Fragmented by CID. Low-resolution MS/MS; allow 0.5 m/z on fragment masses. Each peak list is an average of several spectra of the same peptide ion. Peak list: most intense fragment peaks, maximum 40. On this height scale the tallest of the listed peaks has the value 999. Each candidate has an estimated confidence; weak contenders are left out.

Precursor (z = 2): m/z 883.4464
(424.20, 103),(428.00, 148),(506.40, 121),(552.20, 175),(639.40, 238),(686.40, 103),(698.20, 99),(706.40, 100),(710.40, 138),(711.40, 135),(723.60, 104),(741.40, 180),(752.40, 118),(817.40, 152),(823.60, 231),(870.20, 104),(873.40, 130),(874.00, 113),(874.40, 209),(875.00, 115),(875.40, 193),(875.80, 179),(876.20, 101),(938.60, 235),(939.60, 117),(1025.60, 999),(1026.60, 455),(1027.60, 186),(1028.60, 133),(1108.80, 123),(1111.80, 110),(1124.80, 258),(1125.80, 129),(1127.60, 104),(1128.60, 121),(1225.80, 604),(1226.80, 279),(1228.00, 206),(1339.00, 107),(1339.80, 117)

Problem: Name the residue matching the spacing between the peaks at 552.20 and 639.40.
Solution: The distance between the peaks is 87.20, which fits the residue mass of serine (S), 87.03.

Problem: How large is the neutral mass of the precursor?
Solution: 1764.878 Da [(m/z − 1.00728) × 2].

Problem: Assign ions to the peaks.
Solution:
y4: 552.20
y5: 639.40
y6: 710.40
y7: 823.60
y8: 938.60
y9: 1025.60
y10: 1124.80
y11: 1225.80
y12: 1339.00
b4: 428.00
b7: 741.40
b11: 1127.60
b7-18: 723.60
prec-18^2+: 874.40
y8 isotope: 939.60
y9 isotope: 1026.60
y10 isotope: 1125.80
y11 isotope: 1226.80

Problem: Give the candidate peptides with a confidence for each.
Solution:
  SPDQITVSDLASELYK (99%)

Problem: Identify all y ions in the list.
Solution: y4, y5, y6, y7, y8, y9, y10, y11 and y12.

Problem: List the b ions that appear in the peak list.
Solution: b4, b7 and b11.

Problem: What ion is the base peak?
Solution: That peak, m/z 1025.60, is y9: the last 9 residues (SDLASELYK), charge 1+.